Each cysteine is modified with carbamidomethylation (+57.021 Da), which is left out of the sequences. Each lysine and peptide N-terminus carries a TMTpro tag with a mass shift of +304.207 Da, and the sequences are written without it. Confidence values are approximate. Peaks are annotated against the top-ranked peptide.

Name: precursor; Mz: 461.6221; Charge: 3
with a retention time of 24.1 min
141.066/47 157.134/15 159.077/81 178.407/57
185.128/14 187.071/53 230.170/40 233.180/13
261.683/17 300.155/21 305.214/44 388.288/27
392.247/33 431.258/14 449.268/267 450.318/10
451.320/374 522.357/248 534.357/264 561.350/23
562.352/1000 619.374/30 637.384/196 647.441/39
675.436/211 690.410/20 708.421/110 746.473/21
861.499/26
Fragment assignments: 451.320 (y1 +K); 522.357 (y2 +A); 261.683 (y2^2); 637.384 (y3 +D); 708.421 (y4 +A); 392.247 (b1 +S); 449.268 (b2 +G); 562.352 (b3 +L); 675.436 (b4 +I); 746.473 (b5 +A); 861.499 (b6 +D); 619.374 (y3-H2O); 690.410 (y4-H2O); 431.258 (b2-H2O); 534.357 (a3); 647.441 (a4); 157.134 (internal-IA-CO); 159.077 (internal-AD-CO); 185.128 (internal-IA); 187.071 (internal-AD); 300.155 (internal-IAD); 305.214 (cleaved tag)
Interpretation: SGLIADAK
How sure: confident
Other candidates: nothing close
Elemental formula: C49[13C]14H109N11[15N]4O18
Matched intensity: 93%
Bond coverage: 7 of 7
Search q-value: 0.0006
Precursor neutral mass: 1381.844 Da
Termini: one end was not made by the enzyme

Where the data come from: The sample was prepared from Homo sapiens. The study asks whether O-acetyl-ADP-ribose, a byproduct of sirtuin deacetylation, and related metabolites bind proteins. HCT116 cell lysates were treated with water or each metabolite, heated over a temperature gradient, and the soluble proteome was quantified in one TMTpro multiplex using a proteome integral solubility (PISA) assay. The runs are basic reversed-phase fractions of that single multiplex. Peptides were generated by digestion with trypsin. Spectra from Orbitrap Fusion Lumos, fragmentation method HCD.